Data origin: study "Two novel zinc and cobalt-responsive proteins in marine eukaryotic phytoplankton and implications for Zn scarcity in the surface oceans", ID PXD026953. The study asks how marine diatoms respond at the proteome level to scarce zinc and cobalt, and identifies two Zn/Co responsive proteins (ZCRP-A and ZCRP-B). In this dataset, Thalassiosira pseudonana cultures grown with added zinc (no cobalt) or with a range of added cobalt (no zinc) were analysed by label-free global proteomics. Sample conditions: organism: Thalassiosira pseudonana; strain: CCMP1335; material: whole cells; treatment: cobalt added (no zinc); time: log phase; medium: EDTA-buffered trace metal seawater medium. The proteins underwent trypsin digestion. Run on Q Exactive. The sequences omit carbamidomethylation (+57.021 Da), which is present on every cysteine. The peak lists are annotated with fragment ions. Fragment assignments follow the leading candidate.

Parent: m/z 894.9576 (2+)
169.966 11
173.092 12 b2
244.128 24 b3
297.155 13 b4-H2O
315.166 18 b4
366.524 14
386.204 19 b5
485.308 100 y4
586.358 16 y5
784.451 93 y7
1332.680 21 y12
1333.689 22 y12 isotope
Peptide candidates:
1) TAAAAAGEQYAPTTPLQK, highly likely
Chemical formula: C78H125N21O27 | Theoretical neutral mass: 1787.9054 Da | Error: -2.6 ppm | Explained intensity: 93% | Bond coverage: 8 of 17 | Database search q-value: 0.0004 | Protein match: Uncharacterized protein (THAPSDRAFT_1512, B8BR59) | Order not fixed by the main ion series: T1-A2, G7-A11, P12-T13, P15-K18